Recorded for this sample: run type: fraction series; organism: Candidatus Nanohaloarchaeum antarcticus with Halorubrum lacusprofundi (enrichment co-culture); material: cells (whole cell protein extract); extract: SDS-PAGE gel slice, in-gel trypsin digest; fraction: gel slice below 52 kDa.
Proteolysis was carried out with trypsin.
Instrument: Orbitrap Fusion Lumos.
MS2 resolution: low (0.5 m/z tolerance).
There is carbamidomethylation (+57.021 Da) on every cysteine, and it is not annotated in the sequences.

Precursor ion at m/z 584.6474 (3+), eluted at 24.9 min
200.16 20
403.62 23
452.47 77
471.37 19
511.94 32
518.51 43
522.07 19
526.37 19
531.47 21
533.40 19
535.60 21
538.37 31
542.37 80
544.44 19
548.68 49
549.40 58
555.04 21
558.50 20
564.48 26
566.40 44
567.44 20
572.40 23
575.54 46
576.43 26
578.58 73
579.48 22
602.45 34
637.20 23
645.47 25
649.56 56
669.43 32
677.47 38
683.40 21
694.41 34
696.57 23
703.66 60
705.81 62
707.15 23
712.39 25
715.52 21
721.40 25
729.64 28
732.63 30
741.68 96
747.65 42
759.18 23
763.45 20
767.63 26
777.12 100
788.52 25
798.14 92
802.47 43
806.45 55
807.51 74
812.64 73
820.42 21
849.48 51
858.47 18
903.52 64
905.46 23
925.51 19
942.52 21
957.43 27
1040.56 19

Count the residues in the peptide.
Peptide length = 17 residues.

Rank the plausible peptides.
GAAAALKEHPEITTQSK, probability 0.99

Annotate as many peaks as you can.
y(5) 564.48
y(6) 677.47
y(7) 806.45
y(8) 903.52
y(8)++ 452.47
y(9) 1040.56
y(11)++ 649.56
y(12)++ 705.81
y(13)++ 741.68
y(14)++ 777.12
y(14)+++ 518.51
y(15)++ 812.64
y(15)+++ 542.37
b(3) 200.16
b(8) 712.39
b(9) 849.48
b(11)++ 538.37
b(13)++ 645.47
y(7)-H2O 788.52